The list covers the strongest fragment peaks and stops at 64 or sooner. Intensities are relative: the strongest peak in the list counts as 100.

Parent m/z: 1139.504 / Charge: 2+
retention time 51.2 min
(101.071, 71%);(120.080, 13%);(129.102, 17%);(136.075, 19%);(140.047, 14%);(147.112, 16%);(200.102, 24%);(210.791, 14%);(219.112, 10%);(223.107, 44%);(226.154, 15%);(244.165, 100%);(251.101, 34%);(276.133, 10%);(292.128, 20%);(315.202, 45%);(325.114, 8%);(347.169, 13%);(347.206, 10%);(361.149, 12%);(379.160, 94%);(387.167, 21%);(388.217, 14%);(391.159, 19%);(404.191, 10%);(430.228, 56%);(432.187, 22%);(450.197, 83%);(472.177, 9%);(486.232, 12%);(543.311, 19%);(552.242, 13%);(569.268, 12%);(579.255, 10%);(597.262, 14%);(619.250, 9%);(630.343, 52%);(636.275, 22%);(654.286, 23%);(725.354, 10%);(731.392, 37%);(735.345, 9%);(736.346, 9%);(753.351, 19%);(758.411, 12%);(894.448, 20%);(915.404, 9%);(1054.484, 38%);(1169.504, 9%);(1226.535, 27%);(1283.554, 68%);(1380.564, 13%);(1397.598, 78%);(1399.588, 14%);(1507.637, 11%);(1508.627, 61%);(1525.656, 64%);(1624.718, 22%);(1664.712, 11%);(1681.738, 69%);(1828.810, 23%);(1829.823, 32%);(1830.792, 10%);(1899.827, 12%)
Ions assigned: 147.112 is y1, 244.165 is y2, 315.202 is y3, 430.228 is y4, 543.311 is y5, 630.343 is y6, 731.392 is y7, 894.448 is y8, 1054.484 is y9, 1169.504 is y10, 1226.535 is y11, 1283.554 is y12, 1397.598 is y13, 1525.656 is y14, 1624.718 is y15, 1681.738 is y16, 1828.810 is y17, 251.101 is b2, 379.160 is b3, 450.197 is b4, 597.262 is b5, 654.286 is b6, 753.351 is b7, 129.102 is y1-H2O, 226.154 is y2-H2O, 1380.564 is y13-NH3, 1507.637 is y14-H2O, 1508.627 is y14-NH3, 1664.712 is y16-NH3, 361.149 is b3-H2O, 432.187 is b4-H2O, 579.255 is b5-H2O, 636.275 is b6-H2O, 735.345 is b7-H2O, 223.107 is a2, 569.268 is a5, 725.354 is a7, 200.102 is internal QA, 219.112 is internal AF, 276.133 is internal AFG, 292.128 is internal YQ, 347.169 is internal QAF, 404.191 is internal QAFG, 101.071 is Q immonium, 120.080 is F immonium, 136.075 is Y immonium, 1829.823 is y17 M+1
Likeliest peptide: SYQAFGVQNGGDC(cam)YTSIDAPK
Conf.: very high, 99%
PTMs: carbamidomethylation on C13; Matched intensity: 88%; Bonds covered: 19 of 20; Measured neutral mass: 2276.993 Da

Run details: The sample was obtained from Actinia fragacea. Sample details: material: nematocysts; extract: SDT buffer protein extract, trypsin digest. The proteins had been digested by trypsin. Mass spectrometer used: Q Exactive HF.